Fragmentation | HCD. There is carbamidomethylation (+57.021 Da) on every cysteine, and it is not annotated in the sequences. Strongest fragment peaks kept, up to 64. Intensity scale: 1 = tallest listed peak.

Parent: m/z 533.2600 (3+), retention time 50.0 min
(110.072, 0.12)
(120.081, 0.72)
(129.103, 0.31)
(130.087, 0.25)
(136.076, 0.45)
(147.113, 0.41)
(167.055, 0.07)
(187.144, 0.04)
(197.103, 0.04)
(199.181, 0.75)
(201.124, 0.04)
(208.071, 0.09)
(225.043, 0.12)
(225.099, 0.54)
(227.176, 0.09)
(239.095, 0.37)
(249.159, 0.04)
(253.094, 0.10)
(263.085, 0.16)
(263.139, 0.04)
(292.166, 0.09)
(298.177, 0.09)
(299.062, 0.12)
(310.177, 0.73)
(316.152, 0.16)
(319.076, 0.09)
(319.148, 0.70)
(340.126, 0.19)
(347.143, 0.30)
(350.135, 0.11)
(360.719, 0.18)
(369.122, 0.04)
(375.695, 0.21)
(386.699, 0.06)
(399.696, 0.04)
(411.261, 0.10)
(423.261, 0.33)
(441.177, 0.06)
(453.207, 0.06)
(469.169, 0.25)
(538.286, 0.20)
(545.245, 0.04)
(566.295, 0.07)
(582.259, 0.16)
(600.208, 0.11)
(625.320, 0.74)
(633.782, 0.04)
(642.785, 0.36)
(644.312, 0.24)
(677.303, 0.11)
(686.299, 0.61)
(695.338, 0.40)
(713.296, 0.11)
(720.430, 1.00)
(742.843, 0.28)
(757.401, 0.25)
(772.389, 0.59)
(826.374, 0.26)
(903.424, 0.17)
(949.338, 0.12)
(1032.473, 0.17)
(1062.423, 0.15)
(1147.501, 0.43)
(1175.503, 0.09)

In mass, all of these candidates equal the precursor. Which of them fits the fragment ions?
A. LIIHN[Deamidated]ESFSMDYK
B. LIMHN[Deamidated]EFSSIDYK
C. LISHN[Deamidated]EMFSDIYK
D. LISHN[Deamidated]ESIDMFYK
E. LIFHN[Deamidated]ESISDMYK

Result: C, LISHN[Deamidated]EMFSDIYK. Tally of matched b and y ions: 5 for A, 7 for B, 18 for C, 11 for D and 5 for E.

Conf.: confident
Annotated peaks: 110.072 is immonium H, 120.081 is immonium F, 129.103 is y1-H2O, 130.087 is y1-NH3, 136.076 is immonium Y, 147.113 is y1, 197.103 is internal-SH-CO, 199.181 is a2, 201.124 is internal-IS, 225.099 is internal-SH, 227.176 is b2, 253.094 is internal-HN[Deamidated], 292.166 is y2-H2O, 310.177 is y2, 316.152 is internal-SDI, 340.126 is internal-SHN[Deamidated], 350.135 is internal-FSD, 386.699 is y6²⁺, 423.261 is y3, 453.207 is internal-ISHN[Deamidated], 469.169 is internal-SHN[Deamidated]E, 538.286 is y4, 566.295 is b5, 625.320 is y5, 633.782 is y10-H2O²⁺, 642.785 is y10²⁺, 686.299 is y11²⁺, 695.338 is b6, 742.843 is y12²⁺, 772.389 is y6, 826.374 is b7, 903.424 is y7, 1032.473 is y8, 1147.501 is y9, 1175.503 is b10